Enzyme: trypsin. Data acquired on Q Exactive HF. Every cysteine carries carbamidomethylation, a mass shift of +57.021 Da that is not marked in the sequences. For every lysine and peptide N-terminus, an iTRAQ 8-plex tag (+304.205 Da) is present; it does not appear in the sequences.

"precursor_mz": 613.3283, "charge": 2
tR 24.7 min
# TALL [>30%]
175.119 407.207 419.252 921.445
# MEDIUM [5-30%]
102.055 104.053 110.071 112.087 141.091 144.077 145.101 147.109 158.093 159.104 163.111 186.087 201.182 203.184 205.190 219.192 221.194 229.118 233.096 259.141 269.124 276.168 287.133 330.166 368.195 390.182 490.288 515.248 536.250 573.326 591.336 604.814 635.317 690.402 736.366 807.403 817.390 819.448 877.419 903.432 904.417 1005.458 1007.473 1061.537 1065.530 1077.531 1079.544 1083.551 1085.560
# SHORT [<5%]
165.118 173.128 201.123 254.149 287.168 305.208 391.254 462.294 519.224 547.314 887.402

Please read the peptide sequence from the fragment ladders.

Precursor m/z 613.3283 at 2+ works out to 1224.642 Da neutral mass.

Starting from water plus a proton (19.018), the y series reads from the C-terminus:
y1 175.119: +156.101 = R
y2 276.168: +101.049 = T
y3 407.207: +131.039 = M
y4 536.250: +129.043 = E
y5 635.317: +99.067 = V
y6 736.366: +101.049 = T
y7 807.403: +71.037 = A
From: last y ion; to: whole peptide (MH+); difference: 418.25 = N with the terminal +304.21

The b series is read from the N-terminus and starts from a proton (1.007):
b1 419.252: +418.245 = N with the terminal +304.21
b2 490.288: +71.036 = A
b3 591.336: +101.048 = T
b4 690.402: +99.066 = V
b5 819.448: +129.046 = E
(MH+ - H2O) less the final b ion: 388.19 = unidentified residues

The matching peptide is NATVEMTR; 1224.644 Da is its calculated mass.

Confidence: firm, 99%
Peak annotations: 102.055 is imm(E), 104.053 is imm(M), 112.087 is imm(R-NH3), 158.093 is y1-NH3, 173.128 is internal TV-CO, 175.119 is y1, 201.123 is internal TV, 229.118 is internal VE, 233.096 is internal MT, 259.141 is y2-NH3, 276.168 is y2, 330.166 is internal TVE, 390.182 is y3-NH3, 391.254 is a1, 407.207 is y3, 419.252 is b1, 462.294 is a2, 490.288 is b2, 519.224 is y4-NH3, 536.250 is y4, 573.326 is b3-H2O, 591.336 is b3, 604.814 is prec-NH3²⁺, 635.317 is y5, 690.402 is b4, 736.366 is y6, 807.403 is y7, 819.448 is b5